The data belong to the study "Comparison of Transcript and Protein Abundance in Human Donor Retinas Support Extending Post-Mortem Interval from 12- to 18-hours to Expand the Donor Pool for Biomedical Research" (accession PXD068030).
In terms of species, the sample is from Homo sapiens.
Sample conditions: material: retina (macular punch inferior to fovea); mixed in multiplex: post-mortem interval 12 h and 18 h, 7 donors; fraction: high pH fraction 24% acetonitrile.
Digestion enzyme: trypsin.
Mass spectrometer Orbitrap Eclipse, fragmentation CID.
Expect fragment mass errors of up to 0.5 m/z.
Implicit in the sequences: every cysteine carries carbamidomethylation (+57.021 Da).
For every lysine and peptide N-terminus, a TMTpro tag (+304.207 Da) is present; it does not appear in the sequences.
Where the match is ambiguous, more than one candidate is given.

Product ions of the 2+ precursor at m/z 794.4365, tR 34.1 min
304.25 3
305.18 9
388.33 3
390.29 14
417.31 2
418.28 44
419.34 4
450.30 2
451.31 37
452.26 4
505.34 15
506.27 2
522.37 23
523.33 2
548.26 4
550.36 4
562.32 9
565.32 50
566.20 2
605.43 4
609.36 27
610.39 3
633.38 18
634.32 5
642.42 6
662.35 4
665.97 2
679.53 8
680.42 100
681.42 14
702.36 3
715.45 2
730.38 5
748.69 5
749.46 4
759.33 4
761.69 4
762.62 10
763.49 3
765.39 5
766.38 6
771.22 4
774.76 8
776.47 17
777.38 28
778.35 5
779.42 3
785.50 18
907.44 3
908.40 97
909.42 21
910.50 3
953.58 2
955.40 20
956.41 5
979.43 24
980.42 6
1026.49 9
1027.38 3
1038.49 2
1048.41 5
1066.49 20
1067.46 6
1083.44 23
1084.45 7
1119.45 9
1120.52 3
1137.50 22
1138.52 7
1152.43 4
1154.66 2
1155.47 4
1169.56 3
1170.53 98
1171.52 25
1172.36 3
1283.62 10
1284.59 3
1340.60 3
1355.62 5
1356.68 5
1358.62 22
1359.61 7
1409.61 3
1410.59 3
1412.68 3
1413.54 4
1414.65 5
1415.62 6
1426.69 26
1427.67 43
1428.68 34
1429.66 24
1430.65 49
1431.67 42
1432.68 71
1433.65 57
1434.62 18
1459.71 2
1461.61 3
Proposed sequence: ISGACDASAK
Confidence: 99%
Calculated monoisotopic mass: 1586.8583 Da | Backbone bonds with an ion: 8 of 9 | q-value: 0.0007 | Specificity: one end was not made by the enzyme | Order not fixed by the main ion series: C5-D6
Peaks accounted for: 390.29 = a_1 | 418.28 = b_1 | 419.34 = b_1 13C | 451.31 = y_1 | 452.26 = y_1 13C | 505.34 = b_2 | 506.27 = b_2 13C | 522.37 = y_2 | 523.33 = y_2 13C | 562.32 = b_3 | 605.43 = a_4 | 609.36 = y_3 | 610.39 = y_3 13C | 633.38 = b_4 | 634.32 = b_4 13C | 662.35 = y_4-H2O | 680.42 = y_4 | 681.42 = y_4 13C | 765.39 = a_5 | 777.38 = y_5-H2O | 785.50 = p-H2O++ | 908.40 = b_6 | 909.42 = b_6 13C | 955.40 = y_6 | 956.41 = y_6 13C | 979.43 = b_7 | 980.42 = b_7 13C | 1026.49 = y_7 | 1027.38 = y_7 13C | 1038.49 = a_8 | 1048.41 = b_8-H2O | 1066.49 = b_8 | 1067.46 = b_8 13C | 1083.44 = y_8 | 1084.45 = y_8 13C | 1119.45 = b_9-H2O | 1120.52 = b_9-H2O 13C | 1137.50 = b_9 | 1138.52 = b_9 13C | 1170.53 = y_9 | 1171.52 = y_9 13C